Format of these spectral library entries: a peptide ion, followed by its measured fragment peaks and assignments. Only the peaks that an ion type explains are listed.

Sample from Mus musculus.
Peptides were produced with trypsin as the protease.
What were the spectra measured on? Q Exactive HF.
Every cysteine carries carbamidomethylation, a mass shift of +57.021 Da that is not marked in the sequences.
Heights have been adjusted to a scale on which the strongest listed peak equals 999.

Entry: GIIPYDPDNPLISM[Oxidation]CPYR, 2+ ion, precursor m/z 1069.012
175.119;78 = y1
256.202;527 = a3
284.196;47 = b3
327.131;82 = internal PDN
376.150;367 = internal PYD
418.209;16 = y3-NH3
435.237;86 = y3
442.158;33 = internal DPDN
537.270;34 = internal PDNPL
588.227;43 = internal PYDPD
595.263;59 = y4
650.352;16 = internal PDNPLI
678.303;15 = y5-CH4SO
702.272;78 = internal PYDPDN
742.300;18 = y5
765.336;263 = y6-CH4SO
829.332;316 = y6
878.419;104 = y7-CH4SO
942.424;112 = y7
991.501;32 = y8-CH4SO
1055.511;48 = y8
1088.554;528 = y9-CH4SO
1152.554;408 = y9
1202.598;385 = y10-CH4SO
1266.591;138 = y10
1317.627;17 = y11-CH4SO
1414.677;999 = y12-CH4SO
1478.678;425 = y12
1529.705;86 = y13-CH4SO
1593.708;38 = y13
1853.812;100 = y15
Confidence in the match: 0.99

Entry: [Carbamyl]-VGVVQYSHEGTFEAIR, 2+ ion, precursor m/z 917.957
129.103;62 = internal GV-CO
143.082;56 = b1
157.097;54 = internal GV
175.119;117 = y1
199.144;22 = internal VV
200.103;263 = b2
228.134;131 = internal VQ
256.165;156 = internal GVV
271.176;303 = a3
288.202;24 = y2
292.130;25 = internal QY
299.171;566 = b3
359.240;123 = y3
384.223;45 = internal GVVQ
391.197;24 = internal VQY
398.239;161 = b4
488.287;45 = y4
517.207;22 = internal YSHE
635.355;61 = y5
689.362;23 = b6
793.420;600 = y7
904.444;44 = y8-H2O
922.464;415 = y8
1042.494;28 = b9
1059.520;663 = y9
1128.545;40 = y10-H2O
1129.528;31 = y10-NH3
1146.554;999 = y10
1292.590;31 = y11-NH3
1309.618;855 = y11
1437.677;578 = y12
1536.742;638 = y13
1675.803;20 = y15-NH3
1692.829;204 = y15
Confidence in the match: 0.90